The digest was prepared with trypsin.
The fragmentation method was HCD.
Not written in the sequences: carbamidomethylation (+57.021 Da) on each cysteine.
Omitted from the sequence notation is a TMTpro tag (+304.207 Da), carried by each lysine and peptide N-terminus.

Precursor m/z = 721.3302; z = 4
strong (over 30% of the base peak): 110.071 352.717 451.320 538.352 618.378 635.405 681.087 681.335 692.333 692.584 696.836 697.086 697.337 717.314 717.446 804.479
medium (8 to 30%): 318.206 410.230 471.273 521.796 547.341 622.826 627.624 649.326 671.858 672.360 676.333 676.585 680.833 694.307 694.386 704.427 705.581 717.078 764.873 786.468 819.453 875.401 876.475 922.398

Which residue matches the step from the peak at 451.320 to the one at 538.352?
Observed 87.032, residue mass 87.032, matched to serine (S).

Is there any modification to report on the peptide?
Yes. To be listed: oxidation on M10 and phosphorylation on S17.

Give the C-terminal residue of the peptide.
Lysine, K.

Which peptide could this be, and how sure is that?
LEAVSHTSDM[+15.9949]HCGYGDS[+79.9663]PSK 0.95

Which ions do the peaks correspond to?
451.320 y1
538.352 y2
635.405 y3
318.206 y3^2+
547.341 b2
618.378 b3
717.446 b4
804.479 b5
471.273 b6^2+
521.796 b7^2+
622.826 b9^2+
764.873 b11^2+
694.307 b16^3+
704.427 y4-H3PO4
352.717 y4-H3PO4^2+
819.453 y5-H3PO4
410.230 y5-H3PO4^2+
876.475 y6-H3PO4
922.398 y14-H3PO4^2+
786.468 b5-H2O
696.836 prec-H3PO4^4+
717.078 prec-NH3^4+
110.071 H immonium
697.086 prec-H3PO4^4+ 13C
697.337 prec-H3PO4^4+ 13C2

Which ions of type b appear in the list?
b2, b3, b4, b5, b6, b7, b9, b11 and b16.